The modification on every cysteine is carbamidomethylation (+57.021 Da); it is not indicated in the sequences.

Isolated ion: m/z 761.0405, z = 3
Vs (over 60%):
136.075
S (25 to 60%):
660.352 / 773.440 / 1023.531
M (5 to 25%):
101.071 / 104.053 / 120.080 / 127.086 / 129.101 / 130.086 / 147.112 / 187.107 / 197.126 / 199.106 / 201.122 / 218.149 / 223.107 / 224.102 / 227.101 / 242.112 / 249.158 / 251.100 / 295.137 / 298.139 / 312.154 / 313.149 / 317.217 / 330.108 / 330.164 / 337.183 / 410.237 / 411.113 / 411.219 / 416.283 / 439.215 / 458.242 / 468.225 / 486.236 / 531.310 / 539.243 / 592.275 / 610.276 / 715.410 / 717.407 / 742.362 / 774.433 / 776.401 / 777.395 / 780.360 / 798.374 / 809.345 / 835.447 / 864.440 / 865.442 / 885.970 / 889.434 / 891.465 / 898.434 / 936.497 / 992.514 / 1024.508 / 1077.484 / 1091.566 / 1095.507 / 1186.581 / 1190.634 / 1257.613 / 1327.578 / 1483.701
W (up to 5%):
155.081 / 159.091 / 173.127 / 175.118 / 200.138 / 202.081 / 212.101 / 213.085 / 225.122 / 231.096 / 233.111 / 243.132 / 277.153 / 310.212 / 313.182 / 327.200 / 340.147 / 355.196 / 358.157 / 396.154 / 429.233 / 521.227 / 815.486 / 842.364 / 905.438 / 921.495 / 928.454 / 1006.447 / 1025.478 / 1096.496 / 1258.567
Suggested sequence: GPSLMPGGTPEAYSYIEDVVAK
Estimated probability: 99%
Chemical formula: C102H157N23O34S | Calculated monoisotopic mass: 2280.0984 Da | Precursor mass error: +0.6 ppm | Explained intensity: 62% | Source protein: 6-phosphogluconate dehydrogenase, decarboxylating (Mp_6g16320, A0AAF6BSN3) | Residues: 143-164 | Organism: Marchantia polymorpha | Neutral mass: 2280.100 Da
Peaks accounted for:
imm. M: 104.05
a(2): 127.09
y(1)-H2O: 129.10
y(1)-NH3: 130.09
imm. Y: 136.08
y(1): 147.11
b(2): 155.08
int TP: 199.11
y(2)-H2O: 200.14
y(2)-NH3: 201.12
int PGG: 212.10
y(2): 218.15
int YS-CO: 223.11
b(3)-H2O: 224.10
int IE-H2O: 225.12
int PE: 227.10
b(3): 242.11
int IE: 243.13
int YI-CO: 249.16
int YS: 251.10
int YI: 277.15
int PEA: 298.14
int PGGT: 313.15
y(3): 317.22
a(4): 327.20
b(4)-H2O: 337.18
int IED-H2O: 340.15
b(4): 355.20
int IED: 358.16
y(4): 416.28
a(5): 458.24
b(5)-H2O: 468.23
b(5): 486.24
y(5): 531.31
int PGGTPE: 539.24
y(6): 660.35
y(13)++: 742.36
y(7): 773.44
b(9)-H2O: 780.36
b(9): 798.37
y(17)-H2O++: 889.43
y(17)++: 898.43
y(8): 936.50
y(9): 1023.53
b(12): 1095.51
y(10): 1186.58
b(13): 1258.57

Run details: Origin (species): Marchantia polymorpha. Sample details: run type: fraction series; material: thallus with rhizoids; pooled conditions: Tak-1, Tak-2, Mpfer-1, Mpmri-1; extract: strong cation exchange fractionation; fraction: SCX fraction 5. The peptides come from proteins digested with trypsin. MS2 spectra: HCD, acquired on Q Exactive Plus.